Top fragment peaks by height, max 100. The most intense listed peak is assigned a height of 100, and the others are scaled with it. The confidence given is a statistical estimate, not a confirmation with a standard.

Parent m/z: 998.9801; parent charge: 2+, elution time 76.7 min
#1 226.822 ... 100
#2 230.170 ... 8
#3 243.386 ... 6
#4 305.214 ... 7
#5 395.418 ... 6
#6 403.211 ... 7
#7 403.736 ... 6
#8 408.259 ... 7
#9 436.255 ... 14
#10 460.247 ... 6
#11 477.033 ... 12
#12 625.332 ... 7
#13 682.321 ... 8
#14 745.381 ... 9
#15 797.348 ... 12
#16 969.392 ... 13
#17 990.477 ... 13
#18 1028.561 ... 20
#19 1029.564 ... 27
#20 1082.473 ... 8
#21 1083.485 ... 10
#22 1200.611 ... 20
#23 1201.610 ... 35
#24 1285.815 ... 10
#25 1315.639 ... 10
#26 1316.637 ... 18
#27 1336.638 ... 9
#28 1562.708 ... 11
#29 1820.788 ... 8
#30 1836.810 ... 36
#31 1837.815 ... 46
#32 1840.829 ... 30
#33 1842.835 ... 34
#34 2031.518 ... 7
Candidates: {"(+304.21)-MMDDGDLQQANWLR": 0.90}
Mods: a TMTpro tag on the N-terminus; Precursor mass error: -0.5 ppm; Intensity explained: 22%; Cleavages seen: 5 of 13; Protein: GTP pyrophosphokinase (Bd1570, Q6MMQ6); Taxon: Bdellovibrio bacteriovorus; Precursor neutral mass: 1995.946 Da
Assignments:
mz,ion
305.21,whole tag
408.26,a1
436.26,b1
682.32,b3
797.35,b4
969.39,b6
1028.56,y8
1082.47,b7
1083.49,b7 iso1
1200.61,y10
1315.64,y11

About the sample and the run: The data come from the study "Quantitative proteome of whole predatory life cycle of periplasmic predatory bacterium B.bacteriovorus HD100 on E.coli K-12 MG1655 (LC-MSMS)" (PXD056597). Sample: Bdellovibrio bacteriovorus HD100. Sample details: strain: HD100 and K-12 MG1655; material: cell pellet; genotype: wild type; medium: Ca/HEPES buffer. The digest was prepared with trypsin. Measurements were performed with Orbitrap Fusion Lumos as the instrument.